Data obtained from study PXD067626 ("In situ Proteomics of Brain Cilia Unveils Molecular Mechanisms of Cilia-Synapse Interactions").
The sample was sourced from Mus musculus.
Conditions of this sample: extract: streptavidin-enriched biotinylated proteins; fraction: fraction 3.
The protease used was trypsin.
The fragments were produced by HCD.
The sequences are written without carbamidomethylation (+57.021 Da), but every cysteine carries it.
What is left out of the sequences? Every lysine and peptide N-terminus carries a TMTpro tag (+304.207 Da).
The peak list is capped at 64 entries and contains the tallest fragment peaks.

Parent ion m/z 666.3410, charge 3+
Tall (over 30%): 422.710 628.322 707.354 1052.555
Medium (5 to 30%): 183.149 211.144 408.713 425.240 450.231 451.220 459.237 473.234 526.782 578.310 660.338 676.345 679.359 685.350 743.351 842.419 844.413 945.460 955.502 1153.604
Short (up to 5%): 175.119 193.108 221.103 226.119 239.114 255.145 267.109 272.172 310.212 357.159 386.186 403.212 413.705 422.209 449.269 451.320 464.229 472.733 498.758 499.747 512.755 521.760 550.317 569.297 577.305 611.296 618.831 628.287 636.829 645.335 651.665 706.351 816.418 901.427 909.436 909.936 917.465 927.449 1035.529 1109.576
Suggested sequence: GSEEHTPLVDPQMPR (99%)
Modifications: only the fixed ones; Error: +0.2 ppm; Intensity explained: 88%; Protein match: Tubby-related protein 3 (Tulp3, O88413); Taxon: Mus musculus; Residues the ladder does not order: G1-S2, P11-Q12
Interpreted peaks:
175.119 → y1
272.172 → y2
403.212 → y3
628.322 → y5
743.351 → y6
842.419 → y7
955.502 → y8
1052.555 → y9
526.782 → y9(2+)
1153.604 → y10
577.305 → y10(2+)
449.269 → b2
578.310 → b3
707.354 → b4
844.413 → b5
422.710 → b5(2+)
945.460 → b6
473.234 → b6(2+)
521.760 → b7(2+)
685.350 → b10(2+)
255.145 → y2-NH3
386.186 → y3-NH3
611.296 → y5-NH3
1035.529 → y9-NH3
636.829 → y11-H2O(2+)
413.705 → b5-H2O(2+)
927.449 → b6-H2O
464.229 → b6-H2O(2+)
512.755 → b7-H2O(2+)
569.297 → b8-H2O(2+)
618.831 → b9-H2O(2+)
676.345 → b10-H2O(2+)
550.317 → a3
679.359 → a4
816.418 → a5
917.465 → a6
660.338 → prec-H2O(3+)
183.149 → internal-PL-CO
211.144 → internal-PL
221.103 → internal-HT-H2O
226.119 → internal-PQ
239.114 → internal-HT
267.109 → internal-EH
310.212 → internal-PLV
357.159 → internal-PQM
425.240 → internal-PLVD